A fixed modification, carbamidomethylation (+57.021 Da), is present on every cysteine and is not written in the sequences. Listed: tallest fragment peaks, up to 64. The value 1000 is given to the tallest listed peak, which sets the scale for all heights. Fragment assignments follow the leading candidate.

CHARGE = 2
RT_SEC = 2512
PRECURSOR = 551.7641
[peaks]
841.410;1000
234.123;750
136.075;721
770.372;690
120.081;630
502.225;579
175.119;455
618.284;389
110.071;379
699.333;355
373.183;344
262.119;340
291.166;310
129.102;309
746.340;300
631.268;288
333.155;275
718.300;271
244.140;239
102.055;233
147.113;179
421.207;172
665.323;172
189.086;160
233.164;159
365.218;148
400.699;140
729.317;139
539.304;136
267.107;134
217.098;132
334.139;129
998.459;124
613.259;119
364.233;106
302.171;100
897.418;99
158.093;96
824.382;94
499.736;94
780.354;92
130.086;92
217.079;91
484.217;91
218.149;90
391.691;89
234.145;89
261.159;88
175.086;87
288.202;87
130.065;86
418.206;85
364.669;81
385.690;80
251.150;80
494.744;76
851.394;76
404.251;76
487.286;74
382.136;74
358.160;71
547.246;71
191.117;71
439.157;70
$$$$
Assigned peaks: [(841.410, "y7"), (234.123, "a2"), (770.372, "y6"), (120.081, "Imm-F"), (175.119, "y1"), (110.071, "Imm-H"), (699.333, "y5"), (262.119, "b2"), (333.155, "b3"), (421.207, "y7²⁺"), (539.304, "y4"), (158.093, "y1-NH3"), (824.382, "y7-NH3"), (288.202, "y2"), (385.690, "y6²⁺"), (251.150, "int. HL"), (494.744, "y8²⁺")]
Peptide: NFAACNHLR
How sure: confident, 99%
Modifications: only the fixed ones
Elemental formula: C46H71N17O13S
Matched intensity: 42%

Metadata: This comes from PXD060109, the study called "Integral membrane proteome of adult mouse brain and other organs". The sample material stems from Mus musculus. Experimental condition: genotype: wild type; material: spleen; extract: integral membrane fraction (carbonate-extracted); time: adult. Protease for the digest: trypsin.